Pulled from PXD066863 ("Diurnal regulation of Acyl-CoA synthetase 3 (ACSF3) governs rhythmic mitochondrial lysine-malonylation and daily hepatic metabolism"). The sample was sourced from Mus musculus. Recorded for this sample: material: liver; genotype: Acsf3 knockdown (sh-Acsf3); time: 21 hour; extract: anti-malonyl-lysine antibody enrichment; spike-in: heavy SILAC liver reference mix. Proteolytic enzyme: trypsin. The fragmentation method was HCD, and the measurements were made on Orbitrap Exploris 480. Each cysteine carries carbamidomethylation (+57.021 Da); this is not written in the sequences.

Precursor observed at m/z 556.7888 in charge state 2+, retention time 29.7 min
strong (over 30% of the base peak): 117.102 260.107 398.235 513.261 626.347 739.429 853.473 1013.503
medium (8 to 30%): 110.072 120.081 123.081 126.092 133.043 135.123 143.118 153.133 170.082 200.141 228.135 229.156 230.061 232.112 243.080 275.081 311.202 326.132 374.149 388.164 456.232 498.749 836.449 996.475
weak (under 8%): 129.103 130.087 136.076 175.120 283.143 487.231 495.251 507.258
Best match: VCNLIDSGTK(+6)
Reliability: 99%
Molecular formula: C39[13C]6H79N13O17S | Precursor mass error: -0.8 ppm | Share of listed intensity explained: 70% | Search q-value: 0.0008 | Source protein: Methylmalonate-semialdehyde/malonate-semialdehyde dehydrogenase [acylating], mitochondrial (Aldh6a1, Q9EQ20) | Measured neutral mass: 1111.563 Da | Residues whose order the peaks leave open: G8-T9
What each peak is:
- 853.47: y8
- 626.35: y6
- 513.26: y5
- 398.24: y4
- 260.11: b2
- 739.43: y7
- 1013.50: y9
- 232.11: a2
- 836.45: y8-NH3
- 275.08: internal CN
- 133.04: Imm-C(cam)
- 374.15: b3
- 996.48: y9-NH3
- 311.20: y3
- 388.16: internal CNL
- 153.13: y1
- 135.12: y1-H2O
- 228.14: internal NL
- 200.14: internal NL-CO
- 495.25: y5-H2O
- 487.23: b4
- 507.26: y9 2+